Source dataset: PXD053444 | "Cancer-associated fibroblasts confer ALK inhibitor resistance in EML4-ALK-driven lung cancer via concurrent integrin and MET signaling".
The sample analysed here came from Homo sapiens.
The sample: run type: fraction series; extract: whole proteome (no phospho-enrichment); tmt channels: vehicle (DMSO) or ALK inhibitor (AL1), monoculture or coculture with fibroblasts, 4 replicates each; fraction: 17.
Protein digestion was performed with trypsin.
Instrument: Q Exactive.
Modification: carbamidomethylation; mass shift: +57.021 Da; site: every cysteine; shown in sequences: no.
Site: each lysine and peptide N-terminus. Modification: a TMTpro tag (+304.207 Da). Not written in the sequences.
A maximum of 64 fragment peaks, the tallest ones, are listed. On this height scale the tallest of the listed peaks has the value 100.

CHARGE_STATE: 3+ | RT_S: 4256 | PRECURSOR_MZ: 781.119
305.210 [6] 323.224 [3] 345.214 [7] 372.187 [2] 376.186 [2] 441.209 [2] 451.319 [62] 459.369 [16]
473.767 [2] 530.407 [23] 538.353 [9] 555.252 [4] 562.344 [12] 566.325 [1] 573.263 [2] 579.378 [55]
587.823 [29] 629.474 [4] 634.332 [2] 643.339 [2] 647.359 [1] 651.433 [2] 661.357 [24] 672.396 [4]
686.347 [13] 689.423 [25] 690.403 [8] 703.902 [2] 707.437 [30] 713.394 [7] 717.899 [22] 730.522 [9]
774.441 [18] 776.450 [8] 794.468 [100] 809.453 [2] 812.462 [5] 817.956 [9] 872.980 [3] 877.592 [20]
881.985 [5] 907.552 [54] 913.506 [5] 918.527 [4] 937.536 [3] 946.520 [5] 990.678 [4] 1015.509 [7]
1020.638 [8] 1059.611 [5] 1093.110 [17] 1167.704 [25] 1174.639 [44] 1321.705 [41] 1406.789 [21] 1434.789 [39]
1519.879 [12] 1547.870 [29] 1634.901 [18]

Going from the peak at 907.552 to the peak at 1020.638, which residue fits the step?
Between the peaks lies a gap of 113.086, matching leucine or isoleucine (L/I), for which the residue mass is 113.084.

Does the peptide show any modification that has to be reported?
No modifications to list.

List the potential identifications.
RLDQELDFILSQQK
Estimated confidence: near certain
Next best: none in contention

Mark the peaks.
{"y(1)": 451.319, "y(2)": 579.378, "y(3)": 707.437, "y(4)": 794.468, "y(5)": 907.552, "y(6)": 1020.638, "y(7)": 1167.704, "b(3)": 689.423, "b(3)++": 345.214, "b(5)": 946.520, "b(5)++": 473.767, "b(6)": 1059.611, "b(7)": 1174.639, "b(7)++": 587.823, "b(8)": 1321.705, "b(8)++": 661.357, "b(9)": 1434.789, "b(9)++": 717.899, "b(10)": 1547.870, "b(10)++": 774.441, "b(11)": 1634.901, "b(11)++": 817.956, "b(12)++": 881.985, "y(3)-NH3": 690.403, "b(3)-NH3": 672.396, "b(12)-H2O++": 872.980, "a(5)": 918.527, "a(9)": 1406.789, "a(10)": 1519.879, "int(LDF)": 376.186}

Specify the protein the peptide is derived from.
Nuclear pore glycoprotein p62 (NUP62, P37198), residues 388 to 401.